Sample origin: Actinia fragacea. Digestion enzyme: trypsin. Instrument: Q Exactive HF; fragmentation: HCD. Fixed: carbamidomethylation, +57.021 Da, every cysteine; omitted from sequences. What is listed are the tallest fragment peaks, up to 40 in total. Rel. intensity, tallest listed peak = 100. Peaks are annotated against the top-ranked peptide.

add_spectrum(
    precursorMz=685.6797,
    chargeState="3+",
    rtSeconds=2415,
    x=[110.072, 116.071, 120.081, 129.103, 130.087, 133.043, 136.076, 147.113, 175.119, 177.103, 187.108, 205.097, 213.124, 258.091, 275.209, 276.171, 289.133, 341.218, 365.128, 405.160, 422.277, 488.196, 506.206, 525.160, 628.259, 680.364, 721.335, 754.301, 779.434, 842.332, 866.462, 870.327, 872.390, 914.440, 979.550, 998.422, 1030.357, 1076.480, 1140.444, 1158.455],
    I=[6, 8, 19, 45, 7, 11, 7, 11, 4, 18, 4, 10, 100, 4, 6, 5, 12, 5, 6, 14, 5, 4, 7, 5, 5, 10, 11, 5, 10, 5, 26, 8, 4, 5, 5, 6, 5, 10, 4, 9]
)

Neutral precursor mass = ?
Take the m/z, subtract 1.00728, multiply what remains by 3, and you get 2054.017 Da.

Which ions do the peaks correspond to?
ion	m/z
y1	147.11
y2	275.21
y3	422.28
y5	680.36
y6	779.43
y7	866.46
y8	979.55
b2	205.10
b6	721.34
b10	1076.48
y1-H2O	129.10
y1-NH3	130.09
a2	177.10
imm(F)	120.08
imm(C(cam))	133.04

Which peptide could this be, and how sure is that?
1. GFLKDCPSGNLSVEEFKK: 99%

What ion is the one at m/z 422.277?
Assignment for m/z 422.277: y3, i.e. the last 3 residues (FKK), charge 1+.

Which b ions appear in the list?
b2, b6 and b10.

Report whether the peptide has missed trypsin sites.
Yes, 2: after K4 and K17.